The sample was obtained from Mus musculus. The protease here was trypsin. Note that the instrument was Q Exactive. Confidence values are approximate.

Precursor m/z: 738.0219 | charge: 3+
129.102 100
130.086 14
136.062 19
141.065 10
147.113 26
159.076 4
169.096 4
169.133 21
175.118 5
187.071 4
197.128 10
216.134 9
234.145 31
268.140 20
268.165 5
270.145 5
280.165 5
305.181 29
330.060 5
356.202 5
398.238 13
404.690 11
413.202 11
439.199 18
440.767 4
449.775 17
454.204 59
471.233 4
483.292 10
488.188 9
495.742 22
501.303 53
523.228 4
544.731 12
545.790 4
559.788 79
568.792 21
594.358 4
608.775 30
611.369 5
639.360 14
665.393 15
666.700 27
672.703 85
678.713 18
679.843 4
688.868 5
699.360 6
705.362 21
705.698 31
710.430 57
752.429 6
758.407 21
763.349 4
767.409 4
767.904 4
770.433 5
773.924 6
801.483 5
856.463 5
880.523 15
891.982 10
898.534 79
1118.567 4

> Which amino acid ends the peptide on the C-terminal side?
K (lysine).

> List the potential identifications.
[Gln->pyro-Glu]-QRADS[Phospho]RES[Phospho]LKPATKPVASK
Est. probability: 99%

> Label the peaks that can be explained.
[(129.102, "y1-H2O"), (130.086, "y1-NH3"), (147.113, "y1"), (216.134, "y2-H2O"), (234.145, "y2"), (268.140, "b2"), (268.165, "int PVA"), (270.145, "int PAT"), (305.181, "y3"), (398.238, "int KPAT"), (404.690, "b7-H3PO4++"), (440.767, "y9-H2O++"), (449.775, "y9++"), (454.204, "b4"), (483.292, "y5-H2O"), (488.188, "b8-H3PO4++"), (501.303, "y5"), (523.228, "b5-H3PO4"), (544.731, "b9-H3PO4++"), (594.358, "int PATKPV"), (608.775, "b10-H3PO4++"), (705.362, "parent-H3PO4+++"), (705.698, "parent-H3PO4+++ M+1"), (801.483, "y8"), (880.523, "y9-H2O"), (898.534, "y9")]

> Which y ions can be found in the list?
y1, y2, y3, y5, y8 and y9.

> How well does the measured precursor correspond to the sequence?
Since the calculated m/z is 738.0223, the error works out to -0.5 ppm.